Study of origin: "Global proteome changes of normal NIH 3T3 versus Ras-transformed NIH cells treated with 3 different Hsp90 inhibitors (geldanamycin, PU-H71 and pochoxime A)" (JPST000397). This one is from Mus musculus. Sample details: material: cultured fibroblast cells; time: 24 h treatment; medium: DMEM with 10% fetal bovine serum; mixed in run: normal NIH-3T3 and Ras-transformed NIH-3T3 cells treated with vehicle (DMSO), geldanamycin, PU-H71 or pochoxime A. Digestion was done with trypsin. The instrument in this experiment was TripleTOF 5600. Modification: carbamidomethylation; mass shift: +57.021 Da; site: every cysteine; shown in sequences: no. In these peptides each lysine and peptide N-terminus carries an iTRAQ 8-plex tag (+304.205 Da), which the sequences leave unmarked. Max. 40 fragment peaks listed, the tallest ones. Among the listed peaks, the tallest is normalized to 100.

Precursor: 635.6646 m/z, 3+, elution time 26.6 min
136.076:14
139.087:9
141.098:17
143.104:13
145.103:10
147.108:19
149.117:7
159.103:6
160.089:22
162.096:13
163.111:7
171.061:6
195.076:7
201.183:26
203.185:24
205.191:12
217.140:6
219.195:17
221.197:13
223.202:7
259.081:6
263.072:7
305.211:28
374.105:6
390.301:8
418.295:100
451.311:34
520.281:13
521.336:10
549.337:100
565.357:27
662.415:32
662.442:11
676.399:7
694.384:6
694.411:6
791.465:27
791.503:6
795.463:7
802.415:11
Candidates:
* LMIEM(ox)DGTENK	99%
Theoretical neutral mass: 1903.9845 Da
Precursor error: -6.5 ppm
Share of listed intensity explained: 55%
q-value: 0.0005
Neutral mass: 1903.972 Da
Residues the ladder does not order: M5-G7
Fragment annotation:
418.30  b1
549.34  b2
451.31  y1
662.42  b3
305.21  cleaved tag
791.47  b4
565.36  y2
521.34  a2
390.30  a1
676.40  y3-H2O
795.46  y4
694.41  y3